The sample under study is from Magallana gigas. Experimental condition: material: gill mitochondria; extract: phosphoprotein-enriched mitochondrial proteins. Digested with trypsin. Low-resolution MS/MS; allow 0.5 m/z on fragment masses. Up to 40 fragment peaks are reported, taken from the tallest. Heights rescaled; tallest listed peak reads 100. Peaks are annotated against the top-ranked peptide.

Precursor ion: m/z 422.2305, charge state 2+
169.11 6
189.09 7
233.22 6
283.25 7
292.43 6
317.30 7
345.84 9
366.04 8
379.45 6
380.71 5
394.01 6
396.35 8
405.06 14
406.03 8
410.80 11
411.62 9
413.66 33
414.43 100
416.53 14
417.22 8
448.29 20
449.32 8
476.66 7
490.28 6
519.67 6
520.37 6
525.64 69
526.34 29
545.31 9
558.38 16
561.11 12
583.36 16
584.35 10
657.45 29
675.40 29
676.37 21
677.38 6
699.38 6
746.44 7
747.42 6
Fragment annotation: 317.30 (y3) | 448.29 (y4) | 675.40 (y6) | 746.44 (y7) | 169.11 (b2) | 283.25 (b3) | 396.35 (b4) | 413.66 (p-H2O++) | 449.32 (y4 isotope)
Top candidate: PANLMAAR
Probability correct: 0.99
Lower-ranked matches: none
Elemental formula: C35H62N12O10S; Share of listed intensity explained: 21%; From protein: Mitochondrial carrier-like protein 2 (CGI_10005407, K1RP69); Protein positions: 245-252; Residues whose order the peaks leave open: A6-R8